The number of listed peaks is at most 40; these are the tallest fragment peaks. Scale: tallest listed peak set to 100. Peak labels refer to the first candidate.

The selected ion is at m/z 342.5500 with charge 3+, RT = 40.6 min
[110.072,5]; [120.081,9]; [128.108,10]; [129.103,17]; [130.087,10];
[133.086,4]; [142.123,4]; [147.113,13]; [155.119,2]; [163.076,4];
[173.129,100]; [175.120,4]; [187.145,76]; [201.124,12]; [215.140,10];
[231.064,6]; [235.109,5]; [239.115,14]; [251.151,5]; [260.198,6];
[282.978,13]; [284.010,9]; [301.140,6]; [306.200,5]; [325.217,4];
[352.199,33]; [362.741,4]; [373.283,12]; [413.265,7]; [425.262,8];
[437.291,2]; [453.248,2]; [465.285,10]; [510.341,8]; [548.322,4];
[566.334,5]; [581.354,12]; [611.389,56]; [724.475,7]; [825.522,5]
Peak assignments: 173.129 = a2, 187.145 = y3^2+, 611.389 = y5, 352.199 = int(ITH), 129.103 = y1-18, 239.115 = int(TH), 147.113 = y1, 201.124 = b2, 373.283 = y3, 215.140 = int(TI), 465.285 = int(ITHL), 130.087 = y1-17, 510.341 = y4, 724.475 = y6, 413.265 = y7^2+, 260.198 = y2, 110.072 = immonium H, 251.151 = int(HL), 825.522 = y7, 306.200 = y5^2+, 362.741 = y6^2+, 453.248 = int(TITH)
Best candidate: TVTITHLLK - confident
Mass error: +0.1 ppm
Cleavages seen: 7 of 8
Organism: Homo sapiens
Observed mass: 1024.628 Da
Residues the ladder does not order: T1-V2

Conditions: Sample from Homo sapiens. Method used for fragmentation: HCD.